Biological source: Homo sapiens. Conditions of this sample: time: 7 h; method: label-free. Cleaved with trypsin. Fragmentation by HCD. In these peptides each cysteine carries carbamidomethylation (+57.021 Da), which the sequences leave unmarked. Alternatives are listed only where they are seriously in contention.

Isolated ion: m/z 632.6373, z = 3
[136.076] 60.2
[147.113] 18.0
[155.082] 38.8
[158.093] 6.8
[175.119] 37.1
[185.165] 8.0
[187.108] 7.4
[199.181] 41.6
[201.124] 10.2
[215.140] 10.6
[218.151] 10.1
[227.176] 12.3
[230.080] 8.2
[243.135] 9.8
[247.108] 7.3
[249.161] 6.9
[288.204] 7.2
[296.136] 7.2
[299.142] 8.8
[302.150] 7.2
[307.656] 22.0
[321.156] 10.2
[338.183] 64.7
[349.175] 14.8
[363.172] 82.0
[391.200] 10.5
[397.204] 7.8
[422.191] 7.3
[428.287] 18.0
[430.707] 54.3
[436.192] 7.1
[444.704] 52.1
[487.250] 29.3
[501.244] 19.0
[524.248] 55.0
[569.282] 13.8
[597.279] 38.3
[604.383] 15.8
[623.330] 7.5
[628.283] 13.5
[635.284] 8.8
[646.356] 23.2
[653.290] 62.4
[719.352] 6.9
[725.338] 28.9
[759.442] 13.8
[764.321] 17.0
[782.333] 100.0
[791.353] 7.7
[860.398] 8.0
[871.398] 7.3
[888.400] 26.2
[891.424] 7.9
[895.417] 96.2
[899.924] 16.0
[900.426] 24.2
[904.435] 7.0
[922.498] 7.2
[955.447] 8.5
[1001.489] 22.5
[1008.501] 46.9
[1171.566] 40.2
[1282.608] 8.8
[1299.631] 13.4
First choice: PGFTGHQYLLEEGEYR, 0.99
Chemical formula: C86H122N22O27 | Monoisotopic mass: 1894.8850 Da | Precursor mass error: +2.7 ppm | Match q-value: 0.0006 | From protein: Beta/gamma crystallin domain-containing protein 1 (CRYBG1, Q9Y4K1) | Location: 1687-1702 | Protein's organism: Homo sapiens | Neutral mass: 1894.890 Da
Interpreted peaks: 136.076 -> imm Y | 155.082 -> b2 | 158.093 -> y1-NH3 | 175.119 -> y1 | 199.181 -> internal LL-CO | 215.140 -> internal LE-CO | 227.176 -> internal LL | 243.135 -> internal LE | 296.136 -> internal TGH | 299.142 -> b6^2+ | 302.150 -> b3 | 321.156 -> y2-NH3 | 338.183 -> y2 | 363.172 -> b7^2+ | 436.192 -> b8-NH3^2+ | 444.704 -> b8^2+ | 501.244 -> b9^2+ | 524.248 -> y4 | 569.282 -> a6 | 597.279 -> b6 | 635.284 -> y5-H2O | 653.290 -> y5 | 725.338 -> b7 | 764.321 -> y6-H2O | 782.333 -> y6 | 888.400 -> b8 | 895.417 -> y7 | 899.924 -> y15^2+ | 900.426 -> y15^2+ isotope | 1001.489 -> b9 | 1008.501 -> y8 | 1171.566 -> y9 | 1282.608 -> y10-NH3 | 1299.631 -> y10